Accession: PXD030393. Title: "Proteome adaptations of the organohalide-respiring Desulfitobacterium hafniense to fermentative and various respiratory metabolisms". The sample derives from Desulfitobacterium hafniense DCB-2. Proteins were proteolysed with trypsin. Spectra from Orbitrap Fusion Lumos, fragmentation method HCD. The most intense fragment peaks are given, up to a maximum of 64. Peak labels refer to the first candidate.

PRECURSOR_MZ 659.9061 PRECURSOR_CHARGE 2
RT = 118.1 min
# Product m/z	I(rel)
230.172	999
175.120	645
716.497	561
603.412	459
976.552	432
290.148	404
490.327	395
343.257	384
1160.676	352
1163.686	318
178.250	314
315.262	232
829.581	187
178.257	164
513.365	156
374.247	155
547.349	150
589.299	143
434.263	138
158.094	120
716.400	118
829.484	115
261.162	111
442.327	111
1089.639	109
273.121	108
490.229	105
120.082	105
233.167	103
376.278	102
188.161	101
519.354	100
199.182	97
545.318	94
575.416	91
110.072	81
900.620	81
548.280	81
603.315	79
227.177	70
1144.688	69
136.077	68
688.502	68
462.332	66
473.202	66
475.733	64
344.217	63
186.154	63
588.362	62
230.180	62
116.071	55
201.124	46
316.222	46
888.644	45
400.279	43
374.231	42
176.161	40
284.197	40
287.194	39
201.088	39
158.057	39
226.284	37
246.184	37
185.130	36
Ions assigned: {"120.082": "imm(F)", "158.094": "y_1-NH3", "175.120": "y_1", "185.130": "internal IA", "199.182": "internal LL-CO", "201.088": "internal AE", "227.177": "internal LL", "230.172": "cleaved tag", "233.167": "internal FL-CO", "261.162": "internal FL", "273.121": "y_2-NH3", "290.148": "y_2", "315.262": "a_1", "343.257": "b_1", "374.247": "internal FLL", "462.332": "a_2", "473.202": "y_4-NH3", "490.229": "y_4", "490.327": "b_2", "575.416": "a_3", "603.315": "y_5", "603.412": "b_3", "688.502": "a_4", "716.400": "y_6", "716.497": "b_4", "829.484": "y_7", "829.581": "b_5", "900.620": "b_6", "976.552": "y_8", "1144.688": "b_8"}
Peptide matches:
#1 (+229.16)-LFLLIAEDR	0.99
Molecular formula: C59[13C]4H104N13[15N]O16 | Precursor error: +8.9 ppm | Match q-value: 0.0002 | From protein: PilT protein domain protein (Dhaf_0123, B8FZA9) | Position in protein: 27-35 | Taxon: Desulfitobacterium hafniense | Precursor neutral mass: 1317.798 Da